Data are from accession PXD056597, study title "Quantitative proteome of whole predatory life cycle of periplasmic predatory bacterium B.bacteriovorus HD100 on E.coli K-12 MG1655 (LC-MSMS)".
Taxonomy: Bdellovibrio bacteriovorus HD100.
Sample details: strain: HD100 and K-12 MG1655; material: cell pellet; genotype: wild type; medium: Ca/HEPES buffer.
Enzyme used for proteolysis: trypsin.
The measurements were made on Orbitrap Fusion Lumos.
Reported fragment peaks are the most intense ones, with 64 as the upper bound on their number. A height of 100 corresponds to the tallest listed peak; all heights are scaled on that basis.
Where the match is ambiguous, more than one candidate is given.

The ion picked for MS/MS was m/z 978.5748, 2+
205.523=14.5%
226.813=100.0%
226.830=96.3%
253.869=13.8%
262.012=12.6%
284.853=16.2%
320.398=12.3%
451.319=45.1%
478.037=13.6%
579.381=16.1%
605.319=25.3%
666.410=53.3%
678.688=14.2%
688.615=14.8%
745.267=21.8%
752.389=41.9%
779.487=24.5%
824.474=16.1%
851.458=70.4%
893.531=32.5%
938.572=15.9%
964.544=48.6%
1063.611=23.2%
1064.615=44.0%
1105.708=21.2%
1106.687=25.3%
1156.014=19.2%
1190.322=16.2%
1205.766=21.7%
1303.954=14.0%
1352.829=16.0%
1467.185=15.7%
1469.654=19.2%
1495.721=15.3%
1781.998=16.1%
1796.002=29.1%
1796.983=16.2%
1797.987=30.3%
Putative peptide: [TMTpro]-GNEFVLVNLSQK[TMTpro]
Certainty: confident, 99%
Also possible: nothing close
PTMs: a TMTpro tag on the N-terminus and a TMTpro tag on K12
Theoretical neutral mass: 1955.1337 Da
Precursor error: +0.7 ppm
Backbone bonds with an ion: 9 of 11
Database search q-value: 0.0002
Protein's organism: Bdellovibrio bacteriovorus
Precursor neutral mass: 1955.135 Da
What each peak is:
mz,ion
851.458,b5
666.410,y3
964.544,b6
451.319,y1
752.389,b4
893.531,y5
605.319,b3
779.487,y4
1063.611,b7
579.381,y2